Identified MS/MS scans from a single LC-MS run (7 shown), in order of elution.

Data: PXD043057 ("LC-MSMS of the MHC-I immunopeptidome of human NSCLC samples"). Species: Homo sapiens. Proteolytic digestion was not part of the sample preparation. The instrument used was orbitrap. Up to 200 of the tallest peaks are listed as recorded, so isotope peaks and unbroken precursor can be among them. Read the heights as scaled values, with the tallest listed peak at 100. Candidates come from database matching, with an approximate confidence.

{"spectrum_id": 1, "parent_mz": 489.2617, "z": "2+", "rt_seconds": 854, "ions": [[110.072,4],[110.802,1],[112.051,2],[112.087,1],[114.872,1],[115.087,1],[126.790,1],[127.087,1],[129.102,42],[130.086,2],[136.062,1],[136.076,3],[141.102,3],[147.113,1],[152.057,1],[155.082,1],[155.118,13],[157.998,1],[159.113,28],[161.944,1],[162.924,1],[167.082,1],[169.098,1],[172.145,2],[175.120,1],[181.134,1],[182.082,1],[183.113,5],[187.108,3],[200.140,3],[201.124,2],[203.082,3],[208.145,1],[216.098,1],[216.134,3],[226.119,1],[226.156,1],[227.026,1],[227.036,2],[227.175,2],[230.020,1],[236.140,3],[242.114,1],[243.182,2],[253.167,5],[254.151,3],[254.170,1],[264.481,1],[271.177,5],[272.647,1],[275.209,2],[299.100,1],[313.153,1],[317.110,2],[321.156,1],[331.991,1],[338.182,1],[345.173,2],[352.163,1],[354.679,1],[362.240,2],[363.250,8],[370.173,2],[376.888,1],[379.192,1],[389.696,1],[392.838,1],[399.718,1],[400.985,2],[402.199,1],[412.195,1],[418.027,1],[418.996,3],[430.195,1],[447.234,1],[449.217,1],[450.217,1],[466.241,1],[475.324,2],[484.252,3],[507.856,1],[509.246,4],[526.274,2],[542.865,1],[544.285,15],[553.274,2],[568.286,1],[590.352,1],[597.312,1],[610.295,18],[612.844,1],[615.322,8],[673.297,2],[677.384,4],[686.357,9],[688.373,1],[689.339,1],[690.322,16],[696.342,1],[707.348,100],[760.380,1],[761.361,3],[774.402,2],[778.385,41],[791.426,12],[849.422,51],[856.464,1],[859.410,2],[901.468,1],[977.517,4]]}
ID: KAAPGSQRY
Probability correct: 99%
Competing matches: none in contention
Calculated mass: 976.5090 Da; Organism: Homo sapiens; Order not shown by the fragments: none
Interpreted peaks: 182.082 y_1, 338.182 y_2, 466.241 y_3, 553.274 y_4, 610.295 y_5, 707.348 y_6, 778.385 y_7, 389.696 y_7++, 849.422 y_8, 200.140 b_2, 271.177 b_3, 321.156 y_2-NH3, 449.217 y_3-NH3, 689.339 y_6-H2O, 690.322 y_6-NH3, 345.173 y_6-H2O++, 760.380 y_7-H2O, 761.361 y_7-NH3, 183.113 b_2-NH3, 253.167 b_3-H2O, 254.151 b_3-NH3, 172.145 a_2, 243.182 a_3, 977.517 precursor, 127.087 int(PG-CO), 141.102 int(AP-CO), 155.082 int(PG), 169.098 int(AP), 216.098 int(SQ), 226.119 int(APG), 242.114 int(PGS), 313.153 int(APGS), 370.173 int(PGSQ), 526.274 int(PGSQR), 112.087 immonium R-NH3, 136.076 immonium Y, 254.170 b_3-H2O isotope, 450.217 y_3-NH3 isotope

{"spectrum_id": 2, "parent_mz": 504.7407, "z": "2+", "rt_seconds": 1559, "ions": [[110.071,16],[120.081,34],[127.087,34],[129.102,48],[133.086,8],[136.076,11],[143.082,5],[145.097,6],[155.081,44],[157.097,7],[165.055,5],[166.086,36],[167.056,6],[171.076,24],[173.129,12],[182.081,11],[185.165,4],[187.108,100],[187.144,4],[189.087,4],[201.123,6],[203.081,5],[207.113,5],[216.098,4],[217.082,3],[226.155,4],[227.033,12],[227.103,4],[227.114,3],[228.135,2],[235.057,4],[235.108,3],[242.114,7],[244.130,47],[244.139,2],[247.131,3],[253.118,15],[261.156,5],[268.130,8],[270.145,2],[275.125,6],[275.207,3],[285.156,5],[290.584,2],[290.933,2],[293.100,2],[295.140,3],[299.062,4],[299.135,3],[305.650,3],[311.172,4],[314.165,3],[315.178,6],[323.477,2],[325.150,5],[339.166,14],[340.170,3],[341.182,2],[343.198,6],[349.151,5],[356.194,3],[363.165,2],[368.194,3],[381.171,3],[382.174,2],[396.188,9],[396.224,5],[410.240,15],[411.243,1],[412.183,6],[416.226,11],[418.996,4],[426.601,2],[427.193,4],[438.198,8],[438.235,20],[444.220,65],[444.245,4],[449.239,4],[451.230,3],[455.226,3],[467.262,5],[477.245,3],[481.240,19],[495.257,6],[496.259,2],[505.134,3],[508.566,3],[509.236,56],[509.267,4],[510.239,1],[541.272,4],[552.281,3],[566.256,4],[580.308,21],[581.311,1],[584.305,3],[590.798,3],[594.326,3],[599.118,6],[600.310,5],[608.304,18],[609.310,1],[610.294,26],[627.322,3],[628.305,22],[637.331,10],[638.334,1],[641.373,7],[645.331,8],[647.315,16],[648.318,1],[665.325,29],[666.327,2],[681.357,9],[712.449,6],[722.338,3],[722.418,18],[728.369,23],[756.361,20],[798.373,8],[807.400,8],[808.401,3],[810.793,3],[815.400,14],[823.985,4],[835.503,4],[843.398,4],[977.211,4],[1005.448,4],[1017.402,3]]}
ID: RSAEPSQSF
Probability correct: 99%
Competing matches: none in contention
Calculated mass: 1007.4672 Da; Organism: Homo sapiens; Order not shown by the fragments: R1-S2
Interpreted peaks: 166.086 y_1, 253.118 y_2, 244.139 b_2, 315.178 b_3, 444.220 b_4, 541.272 b_5, 628.305 b_6, 756.361 b_7, 843.398 b_8, 235.108 y_2-H2O, 363.165 y_3-H2O, 227.114 b_2-NH3, 427.193 b_4-NH3, 610.294 b_6-H2O, 305.650 b_6-H2O++, 416.226 a_4, 600.310 a_6, 728.369 a_7, 815.400 a_8, 120.081 immonium F

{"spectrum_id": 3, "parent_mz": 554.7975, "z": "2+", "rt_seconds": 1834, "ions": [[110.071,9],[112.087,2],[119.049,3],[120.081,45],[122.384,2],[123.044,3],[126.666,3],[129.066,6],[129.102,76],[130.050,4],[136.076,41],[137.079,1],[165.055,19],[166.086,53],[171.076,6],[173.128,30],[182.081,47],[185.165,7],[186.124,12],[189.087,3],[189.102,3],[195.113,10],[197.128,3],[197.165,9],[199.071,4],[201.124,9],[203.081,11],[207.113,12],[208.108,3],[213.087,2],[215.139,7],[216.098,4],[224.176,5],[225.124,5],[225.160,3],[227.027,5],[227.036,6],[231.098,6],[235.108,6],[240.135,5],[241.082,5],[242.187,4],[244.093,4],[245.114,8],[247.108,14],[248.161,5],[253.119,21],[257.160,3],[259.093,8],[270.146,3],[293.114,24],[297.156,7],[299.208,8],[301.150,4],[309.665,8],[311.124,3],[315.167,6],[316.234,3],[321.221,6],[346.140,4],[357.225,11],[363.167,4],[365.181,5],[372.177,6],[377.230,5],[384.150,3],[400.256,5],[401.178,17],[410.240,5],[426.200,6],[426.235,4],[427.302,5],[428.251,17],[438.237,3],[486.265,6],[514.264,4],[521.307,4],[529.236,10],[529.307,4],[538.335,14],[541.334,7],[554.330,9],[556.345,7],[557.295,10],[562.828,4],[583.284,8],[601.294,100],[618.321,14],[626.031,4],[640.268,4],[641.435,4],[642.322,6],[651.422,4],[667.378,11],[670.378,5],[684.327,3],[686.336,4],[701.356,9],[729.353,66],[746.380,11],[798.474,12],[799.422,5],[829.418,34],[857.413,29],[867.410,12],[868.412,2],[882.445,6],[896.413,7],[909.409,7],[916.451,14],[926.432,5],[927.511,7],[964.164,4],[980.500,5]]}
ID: KLGKEIEEY
Probability correct: 99%
Competing matches: none in contention
Calculated mass: 1107.5812 Da; Organism: Homo sapiens; Order not shown by the fragments: E5-E7
Interpreted peaks: 182.081 y_1, 311.124 y_2, 867.410 y_7, 980.500 y_8, 242.187 b_2, 299.208 b_3, 427.302 b_4, 798.474 b_7, 927.511 b_8, 293.114 y_2-H2O, 224.176 b_2-H2O, 225.160 b_2-NH3, 538.335 b_5-H2O, 651.422 b_6-H2O, 136.076 immonium Y, 137.079 immonium Y isotope, 868.412 y_7 isotope

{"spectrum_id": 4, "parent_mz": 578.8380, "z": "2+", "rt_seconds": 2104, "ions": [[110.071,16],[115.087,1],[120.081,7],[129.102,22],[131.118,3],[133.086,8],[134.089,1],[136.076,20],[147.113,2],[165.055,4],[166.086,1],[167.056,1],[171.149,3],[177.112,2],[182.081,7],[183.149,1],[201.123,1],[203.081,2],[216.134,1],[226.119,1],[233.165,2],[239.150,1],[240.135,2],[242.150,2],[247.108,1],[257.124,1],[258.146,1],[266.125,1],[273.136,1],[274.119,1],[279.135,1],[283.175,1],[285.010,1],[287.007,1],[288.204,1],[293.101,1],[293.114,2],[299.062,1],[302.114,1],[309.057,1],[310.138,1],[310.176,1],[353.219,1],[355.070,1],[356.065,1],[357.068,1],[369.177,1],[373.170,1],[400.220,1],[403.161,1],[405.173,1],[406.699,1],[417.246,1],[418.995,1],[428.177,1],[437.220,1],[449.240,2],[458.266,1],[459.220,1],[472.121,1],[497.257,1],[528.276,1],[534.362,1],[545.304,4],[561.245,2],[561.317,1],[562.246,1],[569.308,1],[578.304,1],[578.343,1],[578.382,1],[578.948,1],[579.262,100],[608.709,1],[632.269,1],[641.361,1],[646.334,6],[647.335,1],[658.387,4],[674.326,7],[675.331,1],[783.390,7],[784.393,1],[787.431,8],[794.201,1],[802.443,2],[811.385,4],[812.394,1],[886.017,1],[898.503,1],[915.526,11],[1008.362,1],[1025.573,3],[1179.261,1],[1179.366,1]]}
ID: LQKELQERL
Probability correct: 99%
Competing matches: none in contention
Calculated mass: 1155.6612 Da; Organism: Homo sapiens; Order not shown by the fragments: L1-Q2
Interpreted peaks: 288.204 y_2, 417.246 y_3, 545.304 y_4, 658.387 y_5, 787.431 y_6, 915.526 y_7, 458.266 y_7++, 242.150 b_2, 1025.573 b_8, 400.220 y_3-NH3, 528.276 y_4-NH3, 641.361 y_5-NH3, 898.503 y_7-NH3, 353.219 b_3-NH3

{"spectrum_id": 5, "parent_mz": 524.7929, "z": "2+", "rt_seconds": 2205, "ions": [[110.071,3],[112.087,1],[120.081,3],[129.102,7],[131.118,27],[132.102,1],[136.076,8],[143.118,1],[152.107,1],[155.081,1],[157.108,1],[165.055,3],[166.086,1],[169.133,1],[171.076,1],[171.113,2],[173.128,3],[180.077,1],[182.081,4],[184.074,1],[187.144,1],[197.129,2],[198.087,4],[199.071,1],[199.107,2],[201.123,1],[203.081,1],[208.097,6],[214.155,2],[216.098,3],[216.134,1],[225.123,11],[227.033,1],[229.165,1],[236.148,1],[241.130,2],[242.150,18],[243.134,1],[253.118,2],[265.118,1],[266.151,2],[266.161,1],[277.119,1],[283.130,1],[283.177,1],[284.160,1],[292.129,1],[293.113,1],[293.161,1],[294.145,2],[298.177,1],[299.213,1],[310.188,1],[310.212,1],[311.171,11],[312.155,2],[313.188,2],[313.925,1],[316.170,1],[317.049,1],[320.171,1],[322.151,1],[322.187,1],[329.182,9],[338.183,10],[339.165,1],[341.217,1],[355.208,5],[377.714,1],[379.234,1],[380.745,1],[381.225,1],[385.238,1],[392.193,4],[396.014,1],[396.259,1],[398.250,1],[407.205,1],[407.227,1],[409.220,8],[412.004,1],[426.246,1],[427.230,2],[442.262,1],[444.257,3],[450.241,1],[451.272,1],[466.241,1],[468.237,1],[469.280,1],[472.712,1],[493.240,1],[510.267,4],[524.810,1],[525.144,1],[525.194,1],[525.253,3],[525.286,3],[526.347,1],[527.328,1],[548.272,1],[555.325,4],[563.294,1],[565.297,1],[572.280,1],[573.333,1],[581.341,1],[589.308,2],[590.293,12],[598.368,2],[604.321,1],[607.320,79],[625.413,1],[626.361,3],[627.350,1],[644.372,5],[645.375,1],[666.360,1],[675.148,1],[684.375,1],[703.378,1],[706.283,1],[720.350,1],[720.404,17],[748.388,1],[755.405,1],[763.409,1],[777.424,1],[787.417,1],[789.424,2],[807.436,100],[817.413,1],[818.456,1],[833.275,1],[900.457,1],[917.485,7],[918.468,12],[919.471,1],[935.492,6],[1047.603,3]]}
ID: LQSLPTRAY
Probability correct: 99%
Competing matches: none in contention
Calculated mass: 1047.5713 Da; Organism: Homo sapiens; Order not shown by the fragments: none
Interpreted peaks: 182.081 y_1, 253.118 y_2, 409.220 y_3, 510.267 y_4, 607.320 y_5, 720.404 y_6, 807.436 y_7, 935.492 y_8, 242.150 b_2, 329.182 b_3, 442.262 b_4, 392.193 y_3-NH3, 493.240 y_4-NH3, 589.308 y_5-H2O, 590.293 y_5-NH3, 703.378 y_6-NH3, 789.424 y_7-H2O, 917.485 y_8-H2O, 918.468 y_8-NH3, 225.123 b_2-NH3, 311.171 b_3-H2O, 312.155 b_3-NH3, 214.155 a_2, 171.113 int(PT-CO), 173.128 int(SL-CO), 198.087 int(QS-H2O), 199.107 int(PT), 201.123 int(SL), 216.098 int(QS), 298.177 int(SLP), 355.208 int(PTR), 426.246 int(PTRA), 112.087 immonium R-NH3, 136.076 immonium Y, 919.471 y_8-NH3 isotope

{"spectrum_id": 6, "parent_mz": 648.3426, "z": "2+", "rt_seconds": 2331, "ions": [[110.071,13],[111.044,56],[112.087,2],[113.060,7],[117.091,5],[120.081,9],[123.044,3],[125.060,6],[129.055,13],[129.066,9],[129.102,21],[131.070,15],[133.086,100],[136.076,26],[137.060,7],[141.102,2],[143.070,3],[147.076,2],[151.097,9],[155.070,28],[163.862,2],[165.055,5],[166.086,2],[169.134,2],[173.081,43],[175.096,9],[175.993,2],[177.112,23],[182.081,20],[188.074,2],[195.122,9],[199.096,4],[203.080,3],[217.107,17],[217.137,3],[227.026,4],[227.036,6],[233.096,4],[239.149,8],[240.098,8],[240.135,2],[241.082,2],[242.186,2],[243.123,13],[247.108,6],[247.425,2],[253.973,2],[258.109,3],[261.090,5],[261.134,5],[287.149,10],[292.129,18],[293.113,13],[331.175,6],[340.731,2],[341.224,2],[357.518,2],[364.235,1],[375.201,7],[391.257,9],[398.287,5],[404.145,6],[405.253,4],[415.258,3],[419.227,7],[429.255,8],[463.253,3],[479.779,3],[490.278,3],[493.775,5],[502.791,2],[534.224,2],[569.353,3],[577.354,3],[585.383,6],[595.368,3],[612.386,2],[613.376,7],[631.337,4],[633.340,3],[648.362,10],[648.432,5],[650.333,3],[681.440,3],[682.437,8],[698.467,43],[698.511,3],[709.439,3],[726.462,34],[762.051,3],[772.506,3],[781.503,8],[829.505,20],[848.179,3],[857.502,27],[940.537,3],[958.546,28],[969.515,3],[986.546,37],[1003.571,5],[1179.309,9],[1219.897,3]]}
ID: KLRNTIMEQY
Probability correct: 99%
Competing matches: none in contention
Calculated mass: 1294.6704 Da; Organism: Homo sapiens; Order not shown by the fragments: K1-L2, N4-T5
Interpreted peaks: 182.081 y_1, 242.186 b_2, 398.287 b_3, 613.376 b_5, 726.462 b_6, 857.502 b_7, 429.255 b_7++, 986.546 b_8, 493.775 b_8++, 292.129 y_2-H2O, 293.113 y_2-NH3, 595.368 b_5-H2O, 709.439 b_6-NH3, 969.515 b_8-NH3, 585.383 a_5, 698.467 a_6, 829.505 a_7, 958.546 a_8, 112.087 immonium R-NH3, 136.076 immonium Y

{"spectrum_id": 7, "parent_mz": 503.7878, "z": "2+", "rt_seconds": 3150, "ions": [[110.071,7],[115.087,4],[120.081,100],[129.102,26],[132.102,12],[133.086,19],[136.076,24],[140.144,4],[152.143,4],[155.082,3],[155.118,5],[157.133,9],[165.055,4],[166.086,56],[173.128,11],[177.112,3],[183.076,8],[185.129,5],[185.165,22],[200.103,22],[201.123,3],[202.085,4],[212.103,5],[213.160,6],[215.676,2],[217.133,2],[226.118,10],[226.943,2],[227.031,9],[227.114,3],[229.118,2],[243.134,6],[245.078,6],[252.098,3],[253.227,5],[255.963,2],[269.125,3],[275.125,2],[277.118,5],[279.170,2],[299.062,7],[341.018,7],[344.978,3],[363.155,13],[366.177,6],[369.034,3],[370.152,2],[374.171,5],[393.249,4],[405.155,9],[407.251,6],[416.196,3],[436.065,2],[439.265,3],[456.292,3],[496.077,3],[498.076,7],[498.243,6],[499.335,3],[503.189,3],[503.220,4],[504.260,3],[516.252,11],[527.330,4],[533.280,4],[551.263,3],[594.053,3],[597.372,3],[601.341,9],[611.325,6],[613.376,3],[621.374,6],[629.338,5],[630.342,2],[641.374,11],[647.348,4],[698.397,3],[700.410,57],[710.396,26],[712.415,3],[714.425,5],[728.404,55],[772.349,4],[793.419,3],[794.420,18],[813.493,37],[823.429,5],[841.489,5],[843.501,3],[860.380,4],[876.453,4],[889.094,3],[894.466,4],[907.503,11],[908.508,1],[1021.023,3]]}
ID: VLSRANSLF
Probability correct: 99%
Competing matches: none in contention
Calculated mass: 1005.5607 Da; Organism: Homo sapiens; Order not shown by the fragments: S3-R4
Interpreted peaks: 166.086 y_1, 279.170 y_2, 794.420 y_7, 907.503 y_8, 213.160 b_2, 456.292 b_4, 527.330 b_5, 641.374 b_6, 728.404 b_7, 841.489 b_8, 439.265 b_4-NH3, 710.396 b_7-H2O, 185.165 a_2, 499.335 a_5, 613.376 a_6, 700.410 a_7, 813.493 a_8, 120.081 immonium F, 908.508 y_8 isotope